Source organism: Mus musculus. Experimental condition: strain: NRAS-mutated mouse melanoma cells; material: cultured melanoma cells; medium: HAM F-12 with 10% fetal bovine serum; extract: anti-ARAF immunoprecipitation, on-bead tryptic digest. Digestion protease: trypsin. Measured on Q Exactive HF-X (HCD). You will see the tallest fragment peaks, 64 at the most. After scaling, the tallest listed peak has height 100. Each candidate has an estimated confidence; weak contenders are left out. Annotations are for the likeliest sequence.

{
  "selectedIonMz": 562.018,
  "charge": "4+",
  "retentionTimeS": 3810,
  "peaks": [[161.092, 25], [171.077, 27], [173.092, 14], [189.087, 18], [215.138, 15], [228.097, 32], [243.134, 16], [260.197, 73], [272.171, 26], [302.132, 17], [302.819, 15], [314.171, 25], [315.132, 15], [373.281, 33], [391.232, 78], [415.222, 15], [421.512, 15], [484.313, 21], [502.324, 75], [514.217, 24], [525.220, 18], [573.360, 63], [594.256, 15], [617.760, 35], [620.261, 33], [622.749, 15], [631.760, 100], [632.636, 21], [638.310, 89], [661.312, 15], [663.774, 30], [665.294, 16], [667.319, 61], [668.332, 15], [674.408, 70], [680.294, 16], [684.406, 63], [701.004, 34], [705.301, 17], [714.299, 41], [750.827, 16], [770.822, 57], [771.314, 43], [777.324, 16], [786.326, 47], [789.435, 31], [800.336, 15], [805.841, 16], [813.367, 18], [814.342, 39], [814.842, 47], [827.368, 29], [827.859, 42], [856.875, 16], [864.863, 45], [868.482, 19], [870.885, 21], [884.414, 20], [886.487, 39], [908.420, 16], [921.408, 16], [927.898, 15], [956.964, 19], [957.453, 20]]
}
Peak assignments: int. ST-CO = 161.092 | int. ST-H2O = 171.077 | int. TA = 173.092 | int. ST = 189.087 | int. EI-CO = 215.138 | b3-H2O = 228.097 | int. EI = 243.134 | y2 = 260.197 | int. TAE = 302.132 | int. AEI = 314.171 | b4-H2O = 315.132 | y3 = 373.281 | int. TAEI = 415.222 | y4-H2O = 484.313 | y4 = 502.324 | int. PDTAE = 514.217 | y5 = 573.360 | b12^2 = 631.760 | y17^3 = 638.310 | y18^3 = 667.319 | y6 = 674.408 | b13^2 = 680.294 | y19^3 = 701.004 | b15-H2O^2 = 777.324 | b15^2 = 786.326 | y7 = 789.435 | y8-H2O = 868.482 | y8 = 886.487 | y17^2 = 956.964
Call: GSTSPDLLMHQGPPDTAEIIK plus a calcium ion in place of two protons (+37.947 Da), site not determined
Conf.: 90%
Neutral mass: 2244.043 Da